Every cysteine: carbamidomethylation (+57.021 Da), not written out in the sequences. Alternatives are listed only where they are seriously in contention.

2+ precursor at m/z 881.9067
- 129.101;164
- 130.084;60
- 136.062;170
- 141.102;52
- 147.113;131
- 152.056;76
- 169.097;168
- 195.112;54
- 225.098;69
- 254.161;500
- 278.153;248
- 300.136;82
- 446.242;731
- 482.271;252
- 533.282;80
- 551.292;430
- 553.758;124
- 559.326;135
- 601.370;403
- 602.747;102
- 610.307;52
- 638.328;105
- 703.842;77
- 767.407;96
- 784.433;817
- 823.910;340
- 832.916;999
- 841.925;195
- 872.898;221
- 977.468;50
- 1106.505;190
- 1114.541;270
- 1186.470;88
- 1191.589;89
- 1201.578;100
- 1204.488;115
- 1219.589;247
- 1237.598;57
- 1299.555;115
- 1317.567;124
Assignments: y1 147.113, y2 278.153, y4 446.242, y5 559.326, y10 1114.541, b2 254.161, b4 482.271, b10 1204.488, b10²⁺ 602.747, b11 1317.567, y1-H2O 129.101, y1-NH3 130.084, b5-H3PO4 551.292, b9-H3PO4 977.468, b10-H3PO4 1106.505, b10-H2O 1186.470, b10-H3PO4²⁺ 553.758, b11-H3PO4 1219.589, b11-H2O 1299.555, precursor-H3PO4²⁺ 832.916, precursor-H2O²⁺ 872.898, int. PA-CO 141.102, int. PA 169.097, int. PAM 300.136
Ranked matches: {"RPLDS[Phospho]PEAEELPAMK": 0.99}
Modifications: phosphorylation on S5; Error: -1.1 ppm; Share of listed intensity explained: 67%; Bond coverage: 7 of 14; Neutral mass: 1761.799 Da; Stretches of unproven order: R1-P2, L3-D4, P6-E10, P12-A13

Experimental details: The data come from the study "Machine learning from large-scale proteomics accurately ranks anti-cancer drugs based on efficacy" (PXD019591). Sample source (organism): Homo sapiens. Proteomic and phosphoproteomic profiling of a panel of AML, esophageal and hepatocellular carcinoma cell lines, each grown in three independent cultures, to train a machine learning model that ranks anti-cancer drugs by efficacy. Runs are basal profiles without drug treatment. Experimental condition: material: cancer cell line. Cleaved with trypsin. The instrument used was Q Exactive Plus.